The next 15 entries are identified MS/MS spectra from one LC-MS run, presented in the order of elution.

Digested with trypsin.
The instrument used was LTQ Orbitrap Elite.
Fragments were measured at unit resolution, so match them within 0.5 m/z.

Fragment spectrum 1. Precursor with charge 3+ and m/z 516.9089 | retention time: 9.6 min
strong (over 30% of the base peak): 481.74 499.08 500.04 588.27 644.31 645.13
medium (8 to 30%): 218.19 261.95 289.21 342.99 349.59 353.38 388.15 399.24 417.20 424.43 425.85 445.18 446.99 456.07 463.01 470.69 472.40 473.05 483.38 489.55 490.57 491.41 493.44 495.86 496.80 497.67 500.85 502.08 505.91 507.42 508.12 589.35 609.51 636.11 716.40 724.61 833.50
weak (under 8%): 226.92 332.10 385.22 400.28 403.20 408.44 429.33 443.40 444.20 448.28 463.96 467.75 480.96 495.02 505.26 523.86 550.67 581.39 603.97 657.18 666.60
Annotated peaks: 218.19 (y2 +AK) | 289.21 (y3 +A) | 388.15 (y4 +V) | 588.27 (y6 +AE) | 716.40 (y7 +Q) | 644.31 (y12²⁺) | 724.61 (y13²⁺ +C[Carbamidomethyl]) | 261.95 (b2 +TC[Carbamidomethyl]) | 353.38 (b6²⁺) | 417.20 (b7²⁺ +Q) | 581.39 (b10²⁺ +QAE) | 589.35 (y6 13C)
Peptide call: TC[Carbamidomethyl]GRDDQQAEVAAK
P(correct): 0.99
Next best: -
Backbone bonds with an ion: 8 of 13

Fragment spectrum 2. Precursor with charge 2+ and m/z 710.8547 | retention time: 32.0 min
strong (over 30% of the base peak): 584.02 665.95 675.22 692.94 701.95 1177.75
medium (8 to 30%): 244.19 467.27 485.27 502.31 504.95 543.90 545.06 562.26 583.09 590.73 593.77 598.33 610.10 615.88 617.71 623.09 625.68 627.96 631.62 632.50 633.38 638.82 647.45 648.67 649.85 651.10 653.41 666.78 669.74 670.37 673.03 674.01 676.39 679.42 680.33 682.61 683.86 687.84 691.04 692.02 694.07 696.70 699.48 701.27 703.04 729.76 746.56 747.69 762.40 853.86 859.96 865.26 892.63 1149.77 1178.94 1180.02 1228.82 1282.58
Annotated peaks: 244.19 (y2 +PK) | 502.31 (y5 +GSN) | 746.56 (y7 +PF) | 562.26 (b5) | 675.22 (b6 +I) | 1177.75 (b11) | 485.27 (y5-NH3) | 701.95 (prec-H2O²⁺) | 676.39 (b6 13C) | 747.69 (y7 13C) | 1178.94 (b11 13C)
Peptide call: SASC[Carbamidomethyl]RIPFGSNPK
P(correct): 0.90
Next best: -
Backbone bonds with an ion: 4 of 12

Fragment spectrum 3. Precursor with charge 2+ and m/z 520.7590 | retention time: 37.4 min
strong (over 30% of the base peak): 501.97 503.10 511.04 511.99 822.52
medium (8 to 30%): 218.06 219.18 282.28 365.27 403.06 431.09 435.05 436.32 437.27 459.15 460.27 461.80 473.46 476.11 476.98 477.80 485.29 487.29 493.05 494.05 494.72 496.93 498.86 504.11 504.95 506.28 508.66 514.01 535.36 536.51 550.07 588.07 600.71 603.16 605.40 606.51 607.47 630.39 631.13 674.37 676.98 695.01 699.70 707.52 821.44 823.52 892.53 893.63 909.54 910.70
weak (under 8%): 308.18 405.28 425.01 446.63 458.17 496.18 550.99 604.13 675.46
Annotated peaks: 365.27 (y3 +FAK) | 436.32 (y4 +A) | 535.36 (y5 +V) | 606.51 (y6 +A) | 707.52 (y7 +T) | 822.52 (y8 +D) | 909.54 (y9 +S) | 219.18 (b2 +MS) | 506.28 (b5 +DTA) | 605.40 (b6 +V) | 892.53 (y9-NH3) | 511.99 (prec-H2O²⁺) | 536.51 (y5 13C) | 607.47 (y6 13C) | 893.63 (y9-NH3 13C) | 910.70 (y9 13C)
Peptide call: MSDTAVAFAK
P(correct): 0.99
Next best: -
Backbone bonds with an ion: 7 of 9

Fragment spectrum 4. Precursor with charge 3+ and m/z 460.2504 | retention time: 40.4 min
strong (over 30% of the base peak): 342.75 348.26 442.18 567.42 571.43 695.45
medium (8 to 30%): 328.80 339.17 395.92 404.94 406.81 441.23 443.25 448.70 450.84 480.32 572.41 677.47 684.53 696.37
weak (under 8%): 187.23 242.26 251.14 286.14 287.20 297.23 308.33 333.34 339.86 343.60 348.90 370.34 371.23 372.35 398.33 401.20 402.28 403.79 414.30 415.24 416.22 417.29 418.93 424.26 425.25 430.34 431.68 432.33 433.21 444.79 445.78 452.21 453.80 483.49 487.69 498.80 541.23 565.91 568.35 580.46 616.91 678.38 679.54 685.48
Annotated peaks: 480.32 (y4) | 567.42 (y5 +S) | 695.45 (y6 +Q) | 348.26 (y6²⁺) | 404.94 (y7²⁺ +I) | 571.43 (b5) | 684.53 (b6 +I) | 342.75 (b6²⁺) | 406.81 (b7²⁺ +Q) | 677.47 (y6-H2O) | 395.92 (y7-H2O²⁺) | 441.23 (b4-NH3 or b8-H2O²⁺) | 568.35 (y5 13C) | 572.41 (b5 13C) | 685.48 (b6 13C) | 696.37 (y6 13C)
Peptide call: RTAELIQSDFAK
P(correct): 0.99
Next best: -
Backbone bonds with an ion: 4 of 11

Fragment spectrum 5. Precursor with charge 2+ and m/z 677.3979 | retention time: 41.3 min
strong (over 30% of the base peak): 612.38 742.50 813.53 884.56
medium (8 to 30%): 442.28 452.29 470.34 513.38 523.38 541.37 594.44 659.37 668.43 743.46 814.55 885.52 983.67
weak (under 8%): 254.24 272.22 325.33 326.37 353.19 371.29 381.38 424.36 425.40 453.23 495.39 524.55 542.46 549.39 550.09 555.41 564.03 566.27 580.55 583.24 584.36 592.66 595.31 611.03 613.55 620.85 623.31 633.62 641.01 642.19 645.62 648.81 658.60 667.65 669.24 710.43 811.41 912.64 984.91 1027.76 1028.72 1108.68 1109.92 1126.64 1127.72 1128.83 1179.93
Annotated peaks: 742.50 (y7) | 813.53 (y8 +A) | 884.56 (y9 +A) | 983.67 (y10 +V) | 272.22 (b3 +VAT) | 371.29 (b4 +V) | 470.34 (b5 +V) | 541.37 (b6 +A) | 612.38 (b7 +A) | 1108.68 (b12) | 254.24 (b3-H2O) | 353.19 (b4-H2O) | 452.29 (b5-H2O) | 523.38 (b6-H2O) | 594.44 (b7-H2O) | 442.28 (a5) | 513.38 (a6) | 668.43 (prec-H2O²⁺) | 453.23 (b5-H2O 13C) | 524.55 (b6-H2O 13C) | 542.46 (b6 13C) | 595.31 (b7-H2O 13C) | 613.55 (b7 13C) | 743.46 (y7 13C) | 814.55 (y8 13C) | 885.52 (y9 13C)
Peptide call: VATVVAAPASQLAR
P(correct): 0.99
Next best: -
Backbone bonds with an ion: 6 of 13

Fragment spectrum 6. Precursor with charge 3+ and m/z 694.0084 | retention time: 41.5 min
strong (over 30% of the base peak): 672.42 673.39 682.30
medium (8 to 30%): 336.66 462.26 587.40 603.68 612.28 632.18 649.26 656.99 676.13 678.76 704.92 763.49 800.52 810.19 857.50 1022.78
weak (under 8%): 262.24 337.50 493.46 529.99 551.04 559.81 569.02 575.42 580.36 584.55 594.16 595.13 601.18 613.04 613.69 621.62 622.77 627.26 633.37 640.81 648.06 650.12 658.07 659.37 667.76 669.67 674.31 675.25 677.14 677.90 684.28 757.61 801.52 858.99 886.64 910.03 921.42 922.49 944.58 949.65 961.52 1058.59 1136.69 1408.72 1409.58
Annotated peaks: 262.24 (y2 +SR) | 462.26 (y4 +SL) | 575.42 (y5 +L) | 672.42 (y6 +P) | 336.66 (y6²⁺) | 800.52 (y7 +Q) | 857.50 (y8 +G) | 944.58 (y9 +S) | 1058.59 (y10 +N) | 529.99 (y10²⁺) | 580.36 (y11²⁺ +T) | 961.52 (y18²⁺) | 763.49 (b7) | 921.42 (b9 +GT) | 569.02 (b11²⁺ +TN) | 612.28 (b12²⁺ +S) | 640.81 (b13²⁺ +G) | 1408.72 (b14 +Q) | 704.92 (b14²⁺) | 810.19 (b16²⁺ +PL) | 910.03 (b18²⁺ +SL) | 559.81 (b11-H2O²⁺) | 632.18 (b13-H2O²⁺ or b13-NH3²⁺) | 673.39 (y6 13C) | 801.52 (y7 13C) | 922.49 (b9 13C) | 1409.58 (b14 13C)
Peptide call: SADARFDGTTNSGQPLSLSR
P(correct): 0.99
Next best: -
Backbone bonds with an ion: 11 of 19

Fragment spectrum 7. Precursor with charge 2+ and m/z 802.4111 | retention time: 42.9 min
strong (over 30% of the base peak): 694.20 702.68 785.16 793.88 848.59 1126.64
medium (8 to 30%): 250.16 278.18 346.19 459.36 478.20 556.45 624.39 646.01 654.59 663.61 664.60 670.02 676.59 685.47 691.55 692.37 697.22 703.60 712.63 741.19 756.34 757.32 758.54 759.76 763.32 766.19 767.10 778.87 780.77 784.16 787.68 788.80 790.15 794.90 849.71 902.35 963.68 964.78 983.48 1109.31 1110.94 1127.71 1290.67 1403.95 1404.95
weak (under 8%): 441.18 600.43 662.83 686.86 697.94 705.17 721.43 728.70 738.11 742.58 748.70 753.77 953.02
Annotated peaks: 346.19 (y3 +AKK) | 459.36 (y4 +I) | 663.61 (y6 +GF) | 848.59 (y8 +GQ) | 963.68 (y9 +D) | 1126.64 (y10 +Y) | 1403.95 (y12 +NY) | 702.68 (y12²⁺) | 478.20 (b4) | 756.34 (b6 +YD) | 624.39 (b5-NH3) | 793.88 (prec-H2O²⁺) | 849.71 (y8 13C) | 964.78 (y9 13C) | 1127.71 (y10 13C) | 1404.95 (y12 13C)
Peptide call: TVNYYDGQGFIAKK
P(correct): 0.99
Next best: -
Backbone bonds with an ion: 7 of 13

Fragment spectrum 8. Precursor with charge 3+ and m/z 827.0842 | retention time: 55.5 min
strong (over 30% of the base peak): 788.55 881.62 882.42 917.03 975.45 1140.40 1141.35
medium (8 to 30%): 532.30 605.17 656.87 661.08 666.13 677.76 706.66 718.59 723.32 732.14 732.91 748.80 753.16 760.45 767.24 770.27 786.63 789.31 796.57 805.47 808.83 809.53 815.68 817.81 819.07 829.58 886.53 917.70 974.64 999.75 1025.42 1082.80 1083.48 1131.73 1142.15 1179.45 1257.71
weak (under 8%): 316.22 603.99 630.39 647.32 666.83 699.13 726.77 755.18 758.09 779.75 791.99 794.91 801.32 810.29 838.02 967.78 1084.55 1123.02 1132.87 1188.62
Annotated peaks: 732.14 (y14²⁺) | 788.55 (y15²⁺ +I) | 838.02 (y16²⁺ +V) | 881.62 (y17²⁺ +S) | 917.03 (y18²⁺ +A) | 974.64 (y19²⁺ +D) | 1025.42 (y20²⁺ +T) | 1082.80 (y21²⁺ +D) | 1140.40 (y22²⁺ +D) | 316.22 (b3 +SLD) | 532.30 (b5 +DT) | 647.32 (b6 +D) | 718.59 (b7 +A) | 805.47 (b8 +S) | 1131.73 (b11 +VIN) | 779.75 (y15-H2O²⁺) | 886.53 (b9-H2O) | 1132.87 (b11 13C)
Peptide call: SLDDTDASVINTNYATAAGLNPKK
P(correct): 0.90
Next best: -
Backbone bonds with an ion: 10 of 23

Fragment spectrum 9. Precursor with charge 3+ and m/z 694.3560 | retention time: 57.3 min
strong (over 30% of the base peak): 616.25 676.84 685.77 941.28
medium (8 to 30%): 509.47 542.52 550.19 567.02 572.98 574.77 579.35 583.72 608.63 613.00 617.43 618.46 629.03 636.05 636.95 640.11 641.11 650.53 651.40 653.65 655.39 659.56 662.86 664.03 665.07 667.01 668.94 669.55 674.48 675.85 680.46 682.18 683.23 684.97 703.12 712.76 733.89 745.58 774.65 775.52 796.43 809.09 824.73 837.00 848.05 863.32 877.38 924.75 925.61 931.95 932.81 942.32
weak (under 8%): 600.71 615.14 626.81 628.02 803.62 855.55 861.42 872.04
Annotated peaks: 616.25 (y5) | 579.35 (y10²⁺) | 629.03 (y11²⁺ +V) | 774.65 (y13²⁺ +YQ) | 848.05 (y14²⁺ +F) | 941.28 (y16²⁺ +EG) | 668.94 (b12²⁺) | 617.43 (y5 13C)
Peptide call: TVEGFYQVKNGLEPC[Carbamidomethyl]IAR
P(correct): 0.99
Next best: -
Backbone bonds with an ion: 7 of 17

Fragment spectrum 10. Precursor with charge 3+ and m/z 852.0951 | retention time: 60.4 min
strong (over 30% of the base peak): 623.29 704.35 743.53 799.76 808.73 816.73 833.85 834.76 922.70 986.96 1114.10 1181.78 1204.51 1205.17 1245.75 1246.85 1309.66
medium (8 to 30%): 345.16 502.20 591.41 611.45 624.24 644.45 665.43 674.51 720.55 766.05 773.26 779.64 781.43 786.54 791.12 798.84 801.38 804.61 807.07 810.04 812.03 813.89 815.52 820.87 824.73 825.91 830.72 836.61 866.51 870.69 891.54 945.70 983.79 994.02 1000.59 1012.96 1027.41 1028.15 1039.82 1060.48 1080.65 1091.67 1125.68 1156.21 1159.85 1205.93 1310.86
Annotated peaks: 665.43 (y6) | 922.70 (y8 +EQ) | 1245.75 (y11 +PLI) | 623.29 (y11²⁺) | 1012.96 (y18²⁺) | 345.16 (b3 +IAC[Carbamidomethyl]) | 1080.65 (b10) | 1181.78 (b11 +T) | 591.41 (b11²⁺) | 1309.66 (b12 +Q) | 945.70 (b17²⁺) | 1027.41 (b18²⁺ +Y) | 1204.51 (b22²⁺) | 786.54 (b8-NH3) | 1246.85 (y11 13C)
Peptide call: IAC[Carbamidomethyl]VSQGSNYTQPLIEQYGAQVK
P(correct): 0.90
Next best: -
Backbone bonds with an ion: 9 of 22

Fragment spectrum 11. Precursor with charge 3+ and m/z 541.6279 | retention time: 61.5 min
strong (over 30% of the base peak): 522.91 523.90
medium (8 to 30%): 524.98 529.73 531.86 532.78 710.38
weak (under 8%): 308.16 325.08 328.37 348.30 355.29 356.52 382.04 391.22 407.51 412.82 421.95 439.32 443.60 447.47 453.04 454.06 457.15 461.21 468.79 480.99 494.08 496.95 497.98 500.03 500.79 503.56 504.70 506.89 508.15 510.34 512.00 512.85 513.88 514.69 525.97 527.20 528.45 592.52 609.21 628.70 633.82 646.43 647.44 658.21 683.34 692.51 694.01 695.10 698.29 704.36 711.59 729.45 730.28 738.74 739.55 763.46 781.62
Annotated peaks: 407.51 (y3 +FIK) | 710.38 (y6 +DTS) | 781.62 (y7 +A) | 729.45 (b7) | 421.95 (b8²⁺ +L) | 532.78 (y10-H2O²⁺) | 730.28 (b7 13C)
Peptide call: SKPDLSTLADTSFIK
P(correct): 0.98
Next best: -
Backbone bonds with an ion: 4 of 14

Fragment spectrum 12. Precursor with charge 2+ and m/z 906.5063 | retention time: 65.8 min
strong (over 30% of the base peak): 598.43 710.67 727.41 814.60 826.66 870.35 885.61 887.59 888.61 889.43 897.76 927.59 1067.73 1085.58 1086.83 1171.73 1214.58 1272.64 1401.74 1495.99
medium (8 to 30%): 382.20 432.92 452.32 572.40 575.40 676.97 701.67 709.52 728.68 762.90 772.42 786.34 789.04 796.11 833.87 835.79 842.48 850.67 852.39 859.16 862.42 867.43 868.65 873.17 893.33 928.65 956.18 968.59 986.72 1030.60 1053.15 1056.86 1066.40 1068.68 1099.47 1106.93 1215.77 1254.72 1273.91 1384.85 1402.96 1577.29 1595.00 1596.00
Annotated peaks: 598.43 (y6) | 727.41 (y7 +E) | 826.66 (y8 +V) | 927.59 (y9 +T) | 1056.86 (y10 +E) | 1171.73 (y11 +D) | 1272.64 (y12 +T) | 1401.74 (y13 +E) | 701.67 (y13²⁺) | 814.60 (y15²⁺ +LI) | 885.61 (b8) | 986.72 (b9 +T) | 1085.58 (b10 +V) | 1214.58 (b11 +E) | 1495.99 (b14 +PLA) | 1595.00 (b15 +V) | 709.52 (y7-H2O) | 1254.72 (y12-H2O) | 867.43 (b8-H2O) | 968.59 (b9-H2O) | 897.76 (prec-H2O²⁺) | 928.65 (y9 13C) | 1215.77 (b11 13C)
Peptide call: AILIETDETVEPLAVAK
P(correct): 0.99
Next best: -
Backbone bonds with an ion: 11 of 16

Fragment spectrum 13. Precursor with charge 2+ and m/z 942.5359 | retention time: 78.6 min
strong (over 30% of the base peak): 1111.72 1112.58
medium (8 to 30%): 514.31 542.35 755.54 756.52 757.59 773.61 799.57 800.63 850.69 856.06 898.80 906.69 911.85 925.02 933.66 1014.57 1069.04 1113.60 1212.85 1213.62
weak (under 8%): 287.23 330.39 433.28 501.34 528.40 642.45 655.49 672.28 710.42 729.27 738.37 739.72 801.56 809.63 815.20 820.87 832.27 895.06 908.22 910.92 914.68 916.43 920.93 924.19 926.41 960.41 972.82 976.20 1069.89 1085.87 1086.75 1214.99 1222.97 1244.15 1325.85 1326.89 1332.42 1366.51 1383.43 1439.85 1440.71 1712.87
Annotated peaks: 799.57 (y7) | 1014.57 (y9 +SQ) | 1111.72 (y10 +P) | 1212.85 (y11 +T) | 1325.85 (y12 +L) | 1439.85 (y13 +N) | 850.69 (y15²⁺ +FL) | 773.61 (b7) | 1085.87 (b10 +PSQ) | 542.35 (b5-NH3) | 655.49 (b6-NH3) | 755.54 (b7-H2O) | 756.52 (b7-NH3) | 933.66 (prec-H2O²⁺) | 757.59 (b7-NH3 13C) | 800.63 (y7 13C) | 1086.75 (b10 13C) | 1112.58 (y10 13C) | 1326.89 (y12 13C)
Peptide call: IAFLNLTPSQPTVDVLR
P(correct): 0.90
Next best: -
Backbone bonds with an ion: 7 of 16

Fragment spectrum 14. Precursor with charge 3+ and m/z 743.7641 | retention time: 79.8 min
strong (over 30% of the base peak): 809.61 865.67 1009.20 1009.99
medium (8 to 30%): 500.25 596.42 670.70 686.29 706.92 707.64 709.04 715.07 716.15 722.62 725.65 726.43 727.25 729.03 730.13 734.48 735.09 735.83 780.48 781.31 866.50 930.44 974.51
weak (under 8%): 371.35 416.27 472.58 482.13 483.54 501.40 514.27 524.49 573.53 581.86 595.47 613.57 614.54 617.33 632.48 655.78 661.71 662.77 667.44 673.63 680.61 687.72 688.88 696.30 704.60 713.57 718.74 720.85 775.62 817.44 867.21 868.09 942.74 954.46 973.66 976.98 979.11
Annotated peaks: 706.92 (y13²⁺) | 780.48 (y14²⁺ +F) | 865.67 (y16²⁺ +IG) | 930.44 (y17²⁺ +E) | 973.66 (y18²⁺ +S) | 1009.20 (y19²⁺ +A) | 371.35 (b4) | 500.25 (b5 +E) | 817.44 (b8 +IGF) | 734.48 (y7-NH3)
Peptide call: LVASEIGFPLVVRPSYVLGGR
P(correct): 0.90
Next best: -
Backbone bonds with an ion: 6 of 20

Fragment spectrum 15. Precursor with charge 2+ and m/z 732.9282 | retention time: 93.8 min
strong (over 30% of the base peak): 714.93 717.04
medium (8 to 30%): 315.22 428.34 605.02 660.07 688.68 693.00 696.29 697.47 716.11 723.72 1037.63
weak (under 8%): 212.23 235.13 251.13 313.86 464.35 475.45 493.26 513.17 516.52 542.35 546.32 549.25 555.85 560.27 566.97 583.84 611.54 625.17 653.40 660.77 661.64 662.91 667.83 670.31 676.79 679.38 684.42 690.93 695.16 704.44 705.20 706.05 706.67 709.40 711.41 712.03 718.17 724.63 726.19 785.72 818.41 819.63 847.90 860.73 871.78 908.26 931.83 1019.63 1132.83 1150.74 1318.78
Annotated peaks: 315.22 (y3 +PAK) | 428.34 (y4 +L) | 704.44 (y6 +YL) | 1037.63 (b9) | 1150.74 (b10 +L) | 1318.78 (b12 +PA) | 1019.63 (b9-H2O) | 723.72 (prec-H2O²⁺)
Peptide call: SVFTVLNYLLPAK
P(correct): 0.98
Next best: -
Backbone bonds with an ion: 4 of 12